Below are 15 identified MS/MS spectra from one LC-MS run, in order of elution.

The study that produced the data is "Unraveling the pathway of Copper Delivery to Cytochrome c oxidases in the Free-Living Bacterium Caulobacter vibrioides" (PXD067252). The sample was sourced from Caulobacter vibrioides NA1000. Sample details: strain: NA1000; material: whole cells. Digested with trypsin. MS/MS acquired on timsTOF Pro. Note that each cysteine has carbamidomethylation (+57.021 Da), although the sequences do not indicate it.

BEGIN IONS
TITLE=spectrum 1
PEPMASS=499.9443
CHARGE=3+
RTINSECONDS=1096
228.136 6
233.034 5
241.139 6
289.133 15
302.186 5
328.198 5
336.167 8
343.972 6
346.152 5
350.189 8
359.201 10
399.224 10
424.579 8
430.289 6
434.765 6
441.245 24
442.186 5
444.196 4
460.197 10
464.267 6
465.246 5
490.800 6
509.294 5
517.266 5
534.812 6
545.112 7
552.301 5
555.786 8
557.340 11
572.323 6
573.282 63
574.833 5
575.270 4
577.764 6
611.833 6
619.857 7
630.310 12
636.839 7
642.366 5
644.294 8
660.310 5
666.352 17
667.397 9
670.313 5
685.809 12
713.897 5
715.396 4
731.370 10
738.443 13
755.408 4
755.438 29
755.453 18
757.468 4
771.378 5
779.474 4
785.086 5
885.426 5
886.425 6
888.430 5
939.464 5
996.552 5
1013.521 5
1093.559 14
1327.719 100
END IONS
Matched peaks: 557.340 [y5] | 755.438 [y7] | 434.765 [y8(2+)] | 1327.719 [y13] | 228.136 [b3] | 630.310 [b7] | 346.152 [internal GCK] | 441.245 [internal PTNK]
Call: GIGGGCKLPTNKPKA
Est. probability: 0.90
Next best: none in contention
PTMs: only the fixed ones | Precursor error: -1.5 ppm | Source protein: Uncharacterized protein (CCNA_00398, A0A0H3C6R0) | Protein positions: 438-452 | Measured neutral mass: 1496.811 Da

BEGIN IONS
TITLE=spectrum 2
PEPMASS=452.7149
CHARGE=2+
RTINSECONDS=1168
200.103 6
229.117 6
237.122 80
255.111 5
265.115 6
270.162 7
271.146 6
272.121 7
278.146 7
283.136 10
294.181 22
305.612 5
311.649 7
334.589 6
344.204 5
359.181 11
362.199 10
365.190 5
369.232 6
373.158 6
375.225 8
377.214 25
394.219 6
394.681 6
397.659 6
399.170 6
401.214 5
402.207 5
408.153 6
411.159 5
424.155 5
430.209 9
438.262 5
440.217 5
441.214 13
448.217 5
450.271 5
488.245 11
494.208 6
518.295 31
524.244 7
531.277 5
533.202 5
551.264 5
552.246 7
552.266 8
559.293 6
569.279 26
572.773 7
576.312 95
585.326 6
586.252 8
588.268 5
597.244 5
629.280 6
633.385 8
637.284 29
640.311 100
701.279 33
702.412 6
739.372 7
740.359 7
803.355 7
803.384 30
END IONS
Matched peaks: 294.181 [y2] | 441.214 [y3] | 569.279 [y4] | 640.311 [y5] | 803.384 [y6] | 265.115 [b2] | 551.264 [y4-H2O] | 552.246 [y4-NH3] | 576.312 [y5-CH4SO] | 739.372 [y6-CH4SO] | 237.122 [a2] | 494.208 [internal AQM(+15.99)F]
Call: TYAQM(+15.99)FK
Est. probability: 0.99
Next best: none in contention
PTMs: oxidation on M5 | Precursor error: -0.9 ppm | Source protein: enoyl-CoA hydratase (CCNA_00006, A0A0H3C490) | Protein positions: 78-84 | Measured neutral mass: 903.415 Da

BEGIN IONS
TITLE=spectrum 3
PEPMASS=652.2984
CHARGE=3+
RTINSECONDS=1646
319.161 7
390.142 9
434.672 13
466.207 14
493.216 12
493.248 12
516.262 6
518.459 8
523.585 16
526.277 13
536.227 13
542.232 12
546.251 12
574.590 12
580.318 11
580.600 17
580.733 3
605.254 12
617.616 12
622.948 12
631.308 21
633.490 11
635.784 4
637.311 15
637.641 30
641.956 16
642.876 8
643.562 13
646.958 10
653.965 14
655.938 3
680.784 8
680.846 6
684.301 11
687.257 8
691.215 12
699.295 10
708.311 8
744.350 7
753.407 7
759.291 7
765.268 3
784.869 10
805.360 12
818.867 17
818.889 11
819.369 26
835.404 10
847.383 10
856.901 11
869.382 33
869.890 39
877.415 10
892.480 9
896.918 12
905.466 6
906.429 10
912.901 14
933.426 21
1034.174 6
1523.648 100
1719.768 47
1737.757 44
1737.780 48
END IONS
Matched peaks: 319.161 [y3] | 605.254 [b10(2+)] | 1523.648 [b12] | 818.867 [b13(2+)] | 1737.780 [b14] | 869.382 [b14(2+)] | 933.426 [b15(2+)] | 1719.768 [b14-H2O] | 819.369 [b13(2+) isotope] | 869.890 [b14(2+) isotope]
Call: YSACRDNRGEWQLTQA
Est. probability: 0.90
Next best: none in contention
PTMs: only the fixed ones | Precursor error: -0.9 ppm | Source protein: 17 kDa surface antigen (CCNA_00359, A0A0H3C5P3) | Protein positions: 250-265 | Measured neutral mass: 1953.873 Da

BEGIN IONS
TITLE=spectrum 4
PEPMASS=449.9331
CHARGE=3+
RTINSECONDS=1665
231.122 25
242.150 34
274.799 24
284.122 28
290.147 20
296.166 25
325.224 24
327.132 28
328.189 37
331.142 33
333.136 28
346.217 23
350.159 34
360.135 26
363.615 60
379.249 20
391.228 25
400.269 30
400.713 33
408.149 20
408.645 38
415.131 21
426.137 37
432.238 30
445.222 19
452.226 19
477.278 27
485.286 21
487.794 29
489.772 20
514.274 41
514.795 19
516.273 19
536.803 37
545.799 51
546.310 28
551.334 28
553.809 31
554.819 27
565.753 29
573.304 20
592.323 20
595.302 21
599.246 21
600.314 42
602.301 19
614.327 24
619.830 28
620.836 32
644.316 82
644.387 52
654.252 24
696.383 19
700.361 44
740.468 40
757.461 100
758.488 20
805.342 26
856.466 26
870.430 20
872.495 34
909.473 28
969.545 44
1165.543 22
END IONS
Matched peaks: 391.228 [y3] | 644.387 [y5] | 757.461 [y6] | 872.495 [y7] | 969.545 [y8] | 485.286 [y8(2+)] | 553.809 [y9(2+)] | 379.249 [b3] | 296.166 [b5(2+)] | 573.304 [b5-H2O]
Call: IKHPDLPRPFK
Est. probability: 0.99
Next best: none in contention
PTMs: none | Precursor error: -3.6 ppm | Source protein: Amino acid permease (CCNA_01242, A0A0H3C7N3) | Protein positions: 443-453 | Measured neutral mass: 1346.777 Da

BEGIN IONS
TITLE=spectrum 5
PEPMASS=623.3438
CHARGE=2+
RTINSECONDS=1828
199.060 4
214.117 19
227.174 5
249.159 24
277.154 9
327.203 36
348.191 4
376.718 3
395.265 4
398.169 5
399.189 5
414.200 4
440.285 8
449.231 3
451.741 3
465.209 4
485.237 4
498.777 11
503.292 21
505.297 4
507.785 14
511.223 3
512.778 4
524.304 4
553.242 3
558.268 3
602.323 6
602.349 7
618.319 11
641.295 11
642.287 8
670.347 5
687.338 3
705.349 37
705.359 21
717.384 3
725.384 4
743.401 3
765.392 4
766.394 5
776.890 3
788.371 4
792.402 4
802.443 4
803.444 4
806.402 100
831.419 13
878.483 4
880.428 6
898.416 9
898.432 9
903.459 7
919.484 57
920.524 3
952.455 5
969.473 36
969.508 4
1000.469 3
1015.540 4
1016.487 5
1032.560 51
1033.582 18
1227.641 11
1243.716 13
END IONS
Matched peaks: 503.292 [y5] | 618.319 [y6] | 705.349 [y7] | 806.402 [y8] | 919.484 [y9] | 1032.560 [y10] | 214.117 [b2] | 327.203 [b3] | 440.285 [b4] | 743.401 [b7] | 687.338 [y7-H2O] | 451.741 [y9-NH3(2+)] | 1015.540 [y10-NH3] | 507.785 [y10-H2O(2+)] | 524.304 [b5-NH3] | 725.384 [b7-H2O] | 227.174 [internal LL]
Call: NVLLTSDATVGR
Est. probability: 0.99
Next best: none in contention
PTMs: none | Precursor error: +0.5 ppm | Source protein: Penicillin-binding protein 1A (pbpY, A0A0H3C958) | Protein positions: 137-148 | Measured neutral mass: 1244.673 Da

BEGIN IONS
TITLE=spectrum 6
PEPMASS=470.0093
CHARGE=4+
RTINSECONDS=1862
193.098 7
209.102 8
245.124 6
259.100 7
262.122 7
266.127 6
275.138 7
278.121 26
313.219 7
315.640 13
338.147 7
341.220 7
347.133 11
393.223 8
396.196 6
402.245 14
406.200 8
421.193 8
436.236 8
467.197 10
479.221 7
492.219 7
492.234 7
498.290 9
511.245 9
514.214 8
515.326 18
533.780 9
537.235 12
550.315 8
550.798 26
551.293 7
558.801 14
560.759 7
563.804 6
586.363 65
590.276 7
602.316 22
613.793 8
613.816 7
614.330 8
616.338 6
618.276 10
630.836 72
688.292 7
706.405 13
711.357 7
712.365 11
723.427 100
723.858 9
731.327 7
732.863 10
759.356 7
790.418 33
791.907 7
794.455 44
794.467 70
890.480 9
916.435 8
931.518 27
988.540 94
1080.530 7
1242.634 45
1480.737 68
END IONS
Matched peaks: 402.245 [y3] | 515.326 [y4] | 586.363 [y5] | 723.427 [y6] | 794.467 [y7] | 931.518 [y8] | 988.540 [y9] | 558.801 [y10(2+)] | 602.316 [y11(2+)] | 630.836 [y12(2+)] | 712.365 [y13(2+)] | 1480.737 [y14] | 790.418 [y15(2+)] | 706.405 [y6-NH3] | 1242.634 [y12-H2O] | 533.780 [b11-NH3(2+)] | 209.102 [internal HA] | 341.220 [internal LNL] | 393.223 [internal AHAL]
Call: IAIVGYGSQGHAHALNLR
Est. probability: 0.99
Next best: none in contention
PTMs: none | Precursor error: +0.7 ppm | Source protein: Ketol-acid reductoisomerase (NADP(+)) (ilvC, B8GXW2) | Protein positions: 19-36 | Measured neutral mass: 1876.008 Da

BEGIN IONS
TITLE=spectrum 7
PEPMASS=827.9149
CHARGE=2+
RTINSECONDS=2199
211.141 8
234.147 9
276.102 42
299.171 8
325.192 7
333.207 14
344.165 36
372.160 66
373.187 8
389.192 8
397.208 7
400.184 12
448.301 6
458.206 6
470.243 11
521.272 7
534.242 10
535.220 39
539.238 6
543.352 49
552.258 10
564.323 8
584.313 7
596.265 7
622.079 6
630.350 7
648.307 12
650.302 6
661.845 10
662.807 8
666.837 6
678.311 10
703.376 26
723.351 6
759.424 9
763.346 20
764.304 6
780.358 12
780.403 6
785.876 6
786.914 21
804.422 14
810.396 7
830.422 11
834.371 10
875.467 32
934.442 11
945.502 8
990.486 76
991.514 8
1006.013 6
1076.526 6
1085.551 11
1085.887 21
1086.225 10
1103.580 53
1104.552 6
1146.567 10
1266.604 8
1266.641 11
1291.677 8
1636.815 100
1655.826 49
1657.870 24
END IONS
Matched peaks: 234.147 [y2] | 333.207 [y3] | 543.352 [y5] | 703.376 [y6] | 804.422 [y7] | 875.467 [y8] | 990.486 [y9] | 1103.580 [y10] | 1266.641 [y11] | 276.102 [b2] | 389.192 [b3] | 552.258 [b4] | 780.358 [b6] | 1085.551 [y10-H2O] | 372.160 [b3-NH3] | 534.242 [b4-H2O] | 535.220 [b4-NH3] | 648.307 [b5-NH3] | 763.346 [b6-NH3] | 834.371 [b7-NH3] | 934.442 [b8-H2O] | 470.243 [internal CPLV]
Call: QM(+15.99)IYLDATCPLVSK
Est. probability: 0.99
Next best: none in contention
PTMs: oxidation on M2 | Precursor error: +2.8 ppm | Source protein: 4-hydroxy-3-methylbut-2-enyl diphosphate reductase (ispH, Q9A345) | Protein positions: 98-111 | Measured neutral mass: 1653.815 Da

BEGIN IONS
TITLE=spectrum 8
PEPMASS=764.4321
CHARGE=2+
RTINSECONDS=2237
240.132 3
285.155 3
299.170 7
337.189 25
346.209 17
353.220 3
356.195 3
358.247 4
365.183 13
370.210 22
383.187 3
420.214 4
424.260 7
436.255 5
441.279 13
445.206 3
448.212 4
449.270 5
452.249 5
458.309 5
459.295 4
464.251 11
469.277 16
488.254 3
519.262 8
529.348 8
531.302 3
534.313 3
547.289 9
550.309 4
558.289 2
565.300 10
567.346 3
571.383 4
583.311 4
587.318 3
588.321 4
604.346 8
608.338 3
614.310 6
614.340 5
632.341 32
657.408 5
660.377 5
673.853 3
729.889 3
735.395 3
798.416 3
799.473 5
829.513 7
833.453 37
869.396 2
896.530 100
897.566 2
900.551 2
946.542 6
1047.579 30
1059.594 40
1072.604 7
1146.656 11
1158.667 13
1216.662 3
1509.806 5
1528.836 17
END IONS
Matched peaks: 458.309 [y4] | 529.348 [y5] | 657.408 [y6] | 799.473 [y8] | 896.530 [y9] | 1059.594 [y10] | 1158.667 [y11] | 370.210 [b4] | 469.277 [b5] | 632.341 [b6] | 441.279 [y4-NH3] | 452.249 [b5-NH3] | 614.340 [b6-H2O] | 604.346 [a6] | 285.155 [internal GQV] | 299.170 [internal LGQ] | 488.254 [internal QVYP]
Call: ALGQVYPAAQALVAR
Est. probability: 0.99
Next best: none in contention
PTMs: none | Precursor error: -4.8 ppm | Source protein: Cysteine desulfhydrase/selenocysteine lyase (CCNA_02979, A0A0H3CDL2) | Protein positions: 63-77 | Measured neutral mass: 1526.850 Da
Probably co-isolated: EPGVVTLPQGLQYK/2 at m/z 764.92, with 583.311 [b6] | 608.338 [y5] | 833.453 [y7] | 946.542 [y8] | 1047.579 [y9] | 1146.656 [y10]

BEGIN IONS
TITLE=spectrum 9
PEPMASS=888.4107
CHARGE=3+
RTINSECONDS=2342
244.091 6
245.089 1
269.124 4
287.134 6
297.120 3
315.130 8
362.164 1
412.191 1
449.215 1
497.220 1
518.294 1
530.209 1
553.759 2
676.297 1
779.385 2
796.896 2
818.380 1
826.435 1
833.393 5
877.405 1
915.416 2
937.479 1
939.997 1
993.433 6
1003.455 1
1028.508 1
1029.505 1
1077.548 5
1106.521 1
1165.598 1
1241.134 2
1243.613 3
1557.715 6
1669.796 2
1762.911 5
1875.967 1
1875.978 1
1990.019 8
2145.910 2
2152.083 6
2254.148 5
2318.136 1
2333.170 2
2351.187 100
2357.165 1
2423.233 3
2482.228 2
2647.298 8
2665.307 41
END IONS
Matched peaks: 518.294 [y4] | 833.393 [y7] | 993.433 [y8] | 497.220 [y8(2+)] | 1106.521 [y9] | 553.759 [y9(2+)] | 915.416 [b8] | 1028.508 [b9] | 1557.715 [b14] | 2145.910 [b19] | 449.215 [b8-H2O(2+)] | 1029.505 [b9 isotope]
Call: IFTTAHDEIVDAEDLCDAEELTR
Est. probability: 0.90
Next best: none in contention
PTMs: only the fixed ones | Precursor error: +1.3 ppm | Source protein: Cobaltochelatase subunit CobT (CCNA_00708, A0A0H3C7M1) | Protein positions: 310-332 | Measured neutral mass: 2662.210 Da
Probably co-isolated: ADGAPTYNLAVVVDDHDMGVTHVIR/3 at m/z 889.11, with 244.091 [b3] | 315.130 [b4] | 676.297 [b7] | 1875.978 [y17] | 1990.019 [y18] | 2351.187 [y21]

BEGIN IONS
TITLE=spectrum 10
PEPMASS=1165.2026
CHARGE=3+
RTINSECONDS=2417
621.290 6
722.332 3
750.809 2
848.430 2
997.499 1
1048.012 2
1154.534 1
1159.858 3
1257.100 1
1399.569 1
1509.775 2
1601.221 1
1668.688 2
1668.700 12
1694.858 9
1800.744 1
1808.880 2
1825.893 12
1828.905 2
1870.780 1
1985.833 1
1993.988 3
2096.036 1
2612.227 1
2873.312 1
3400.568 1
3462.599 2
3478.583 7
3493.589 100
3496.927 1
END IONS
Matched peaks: 621.290 [y5] | 722.332 [y6] | 1399.569 [y12] | 750.809 [y13(2+)] | 1668.700 [y15] | 1870.780 [y17] | 1509.775 [b14] | 1694.858 [b16] | 1825.893 [b17] | 1993.988 [b19] | 997.499 [b19(2+)] | 1048.012 [b20(2+)] | 2612.227 [b25] | 2873.312 [b27] | 1808.880 [b17-NH3] | 3493.589 [p]
Call: QGEAVLLDHTIQGFNAMPATGQCATCTPDDFK
Est. probability: 0.90
Next best: none in contention
PTMs: only the fixed ones | Precursor error: +3.2 ppm | Source protein: Cytochrome c5 (CCNA_01276, A0A0H3C914) | Protein positions: 74-105 | Measured neutral mass: 3492.586 Da

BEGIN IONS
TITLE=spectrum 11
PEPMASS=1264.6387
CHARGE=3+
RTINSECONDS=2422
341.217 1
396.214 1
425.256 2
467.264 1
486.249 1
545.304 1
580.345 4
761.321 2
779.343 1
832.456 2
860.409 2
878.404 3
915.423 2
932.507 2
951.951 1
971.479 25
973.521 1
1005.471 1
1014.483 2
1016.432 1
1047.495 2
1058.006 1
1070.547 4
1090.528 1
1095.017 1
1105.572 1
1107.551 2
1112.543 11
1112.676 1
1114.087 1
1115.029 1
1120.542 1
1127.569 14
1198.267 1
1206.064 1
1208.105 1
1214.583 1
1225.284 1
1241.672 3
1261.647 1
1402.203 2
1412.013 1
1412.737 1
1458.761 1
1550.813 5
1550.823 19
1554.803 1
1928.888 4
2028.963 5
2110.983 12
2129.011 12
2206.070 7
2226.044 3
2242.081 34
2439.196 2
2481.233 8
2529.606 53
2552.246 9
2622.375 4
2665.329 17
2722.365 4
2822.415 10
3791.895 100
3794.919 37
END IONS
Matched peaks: 545.304 [y4] | 971.479 [y8] | 486.249 [y8(2+)] | 1070.547 [y9] | 1127.569 [y10] | 1550.813 [y15] | 832.456 [y16(2+)] | 932.507 [y18(2+)] | 1261.647 [y26(2+)] | 779.343 [b8] | 878.404 [b9] | 915.423 [b20(2+)] | 1928.888 [b21] | 1014.483 [b22(2+)] | 2129.011 [b23] | 2242.081 [b24] | 2481.233 [b27] | 2552.246 [b28] | 2665.329 [b29] | 2722.365 [b30] | 973.521 [y19-NH3(2+)] | 761.321 [b8-H2O] | 860.409 [b9-H2O] | 1005.471 [b22-H2O(2+)] | 2110.983 [b23-H2O] | 1402.203 [b31-H2O(2+)] | 3791.895 [p] | 341.217 [internal AIGV]
Call: SISTSDSTVPHTGGTASGEGVVTIPAAAIGVPEAEQLER
Est. probability: 0.90
Next best: none in contention
PTMs: none | Precursor error: +2.2 ppm | Source protein: Carboxypeptidase Q (CCNA_02627, A0A0H3CB13) | Protein positions: 192-230 | Measured neutral mass: 3790.894 Da

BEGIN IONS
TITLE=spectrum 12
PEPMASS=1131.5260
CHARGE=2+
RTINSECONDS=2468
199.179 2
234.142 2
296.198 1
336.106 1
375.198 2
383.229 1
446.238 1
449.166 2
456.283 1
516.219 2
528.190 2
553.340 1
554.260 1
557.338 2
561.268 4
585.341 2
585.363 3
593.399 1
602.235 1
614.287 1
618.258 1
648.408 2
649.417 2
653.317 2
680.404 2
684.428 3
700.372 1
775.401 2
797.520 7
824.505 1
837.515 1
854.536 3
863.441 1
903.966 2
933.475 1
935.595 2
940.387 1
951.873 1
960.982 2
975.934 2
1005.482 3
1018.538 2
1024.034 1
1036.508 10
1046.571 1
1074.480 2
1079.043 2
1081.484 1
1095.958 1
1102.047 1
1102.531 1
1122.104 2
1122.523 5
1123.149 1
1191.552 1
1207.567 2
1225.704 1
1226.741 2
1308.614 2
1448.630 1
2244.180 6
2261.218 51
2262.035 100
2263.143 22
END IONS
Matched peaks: 375.198 [y3] | 446.238 [y4] | 561.268 [y5] | 775.401 [y7] | 1005.482 [y9] | 1191.552 [y10] | 618.258 [b6] | 554.260 [b6-CH4SO] | 940.387 [b9-H2O] | 1122.523 [p-H2O(2+)] | 2262.035 [p]
Call: GLGEM(+15.99)NPDQLWETTLDAEAR
Est. probability: 0.90
Next best: none in contention
PTMs: oxidation on M5 | Precursor error: +4.6 ppm | Source protein: DNA gyrase subunit B (gyrB, B8GXQ0) | Protein positions: 743-762 | Measured neutral mass: 2261.037 Da
Probably co-isolated: IIGITSIVGVTGNPGQTNYAASK/2 at m/z 1131.11, with 585.363 [b6] | 797.520 [b8] | 854.536 [b9] | 1036.508 [y10]

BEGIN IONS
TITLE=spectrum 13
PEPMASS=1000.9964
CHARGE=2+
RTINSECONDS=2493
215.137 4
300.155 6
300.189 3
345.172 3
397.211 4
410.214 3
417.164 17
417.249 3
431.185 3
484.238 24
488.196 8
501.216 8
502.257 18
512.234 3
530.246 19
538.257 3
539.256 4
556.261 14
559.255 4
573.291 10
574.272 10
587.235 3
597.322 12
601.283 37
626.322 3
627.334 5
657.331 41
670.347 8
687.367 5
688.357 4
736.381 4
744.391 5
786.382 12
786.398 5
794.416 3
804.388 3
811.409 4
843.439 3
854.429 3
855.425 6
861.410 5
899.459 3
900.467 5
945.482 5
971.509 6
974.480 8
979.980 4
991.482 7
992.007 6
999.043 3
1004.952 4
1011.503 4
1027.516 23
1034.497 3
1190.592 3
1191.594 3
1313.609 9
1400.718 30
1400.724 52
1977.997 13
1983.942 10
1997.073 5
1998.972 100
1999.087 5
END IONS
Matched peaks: 657.331 [y6] | 786.382 [y7] | 899.459 [y8] | 1027.516 [y10] | 1400.718 [y13] | 736.381 [y14(2+)] | 417.164 [b4] | 530.246 [b5] | 601.283 [b6] | 974.480 [b9] | 512.234 [b5-H2O] | 573.291 [a6] | 300.155 [internal DIA] | 397.211 [internal DIAP]
Call: SDVDIAPLYGALEPAAQDR
Est. probability: 0.90
Next best: none in contention
PTMs: none | Precursor error: -3.4 ppm | Source protein: ATP-dependent helicase hrpB (CCNA_01243, A0A0H3C8Z1) | Protein positions: 248-266 | Measured neutral mass: 1999.978 Da

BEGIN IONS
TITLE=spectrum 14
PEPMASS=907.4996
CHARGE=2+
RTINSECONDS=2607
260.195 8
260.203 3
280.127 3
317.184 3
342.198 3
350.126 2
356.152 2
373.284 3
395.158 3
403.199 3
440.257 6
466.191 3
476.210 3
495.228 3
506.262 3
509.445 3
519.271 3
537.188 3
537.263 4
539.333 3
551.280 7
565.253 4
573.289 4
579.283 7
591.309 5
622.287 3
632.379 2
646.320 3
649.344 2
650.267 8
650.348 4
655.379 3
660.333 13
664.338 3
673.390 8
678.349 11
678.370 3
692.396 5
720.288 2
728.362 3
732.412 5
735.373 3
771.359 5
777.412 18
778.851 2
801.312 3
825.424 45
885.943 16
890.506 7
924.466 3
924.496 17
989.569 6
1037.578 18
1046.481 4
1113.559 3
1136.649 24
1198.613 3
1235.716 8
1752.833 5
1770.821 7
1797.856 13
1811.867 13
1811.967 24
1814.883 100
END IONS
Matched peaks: 728.362 [y5] | 825.424 [y6] | 924.496 [y7] | 1037.578 [y8] | 1136.649 [y9] | 1235.716 [y10] | 579.283 [b6] | 678.349 [b7] | 777.412 [b8] | 890.506 [b9] | 989.569 [b10] | 660.333 [b7-H2O] | 551.280 [a6] | 650.348 [a7] | 395.158 [internal SSGY]
Call: LASSGYVVLVPNLYYR
Est. probability: 0.90
Next best: none in contention
PTMs: none | Precursor error: +4.0 ppm | Source protein: Carboxymethylenebutenolidase (CCNA_02443, A0A0H3C9S8) | Protein positions: 91-106 | Measured neutral mass: 1812.985 Da

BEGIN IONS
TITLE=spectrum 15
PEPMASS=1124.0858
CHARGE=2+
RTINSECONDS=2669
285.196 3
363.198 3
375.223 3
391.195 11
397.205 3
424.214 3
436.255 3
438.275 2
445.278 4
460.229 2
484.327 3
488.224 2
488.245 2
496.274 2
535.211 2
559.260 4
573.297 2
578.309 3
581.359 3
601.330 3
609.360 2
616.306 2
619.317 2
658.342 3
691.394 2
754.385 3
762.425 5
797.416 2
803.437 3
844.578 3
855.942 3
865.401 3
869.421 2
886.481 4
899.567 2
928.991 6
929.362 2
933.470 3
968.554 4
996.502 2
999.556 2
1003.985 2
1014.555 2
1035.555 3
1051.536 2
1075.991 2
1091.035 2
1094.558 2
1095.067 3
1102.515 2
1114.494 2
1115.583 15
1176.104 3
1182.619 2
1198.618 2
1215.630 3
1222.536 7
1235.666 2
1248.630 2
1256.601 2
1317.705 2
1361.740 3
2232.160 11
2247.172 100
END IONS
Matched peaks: 445.278 [y4] | 762.425 [y7] | 1248.630 [y12] | 928.991 [y18(2+)] | 391.195 [b4] | 488.245 [b5] | 601.330 [b6] | 886.481 [b9] | 999.556 [b10] | 1215.630 [b12] | 968.554 [y10-CH4SO] | 616.306 [y12-NH3(2+)] | 1115.583 [p-NH3(2+)] | 2247.172 [p] | 609.360 [internal PIGEVI]
Call: GYGLPIGEVISEGNVGLM(+15.99)QAVK
Est. probability: 0.90
Next best: none in contention
PTMs: oxidation on M18 | Precursor error: -2.1 ppm | Source protein: RNA polymerase sigma factor RpoH (rpoH, B8H3C3) | Protein positions: 69-90 | Measured neutral mass: 2246.157 Da